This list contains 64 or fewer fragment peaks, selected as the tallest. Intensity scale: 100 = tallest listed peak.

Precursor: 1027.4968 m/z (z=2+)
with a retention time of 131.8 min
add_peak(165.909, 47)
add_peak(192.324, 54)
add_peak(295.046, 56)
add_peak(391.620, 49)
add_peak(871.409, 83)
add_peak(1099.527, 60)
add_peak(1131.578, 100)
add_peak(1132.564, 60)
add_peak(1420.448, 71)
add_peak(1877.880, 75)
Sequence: FNGLLC[+57.0215]HILDYSFGGGAGR
Estimated probability: 0.60
Fragment assignments: 871.409 y9; 1099.527 y11

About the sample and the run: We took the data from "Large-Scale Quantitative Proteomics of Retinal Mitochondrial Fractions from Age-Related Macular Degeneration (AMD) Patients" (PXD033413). Sample organism: Homo sapiens. Recorded for this sample: material: retinal pigment epithelium, organelle-enriched fraction; clinical group: early AMD (Minnesota Grading System stage 2). The protein sample was treated with trypsin for digestion. Spectra were acquired on Orbitrap Fusion Lumos.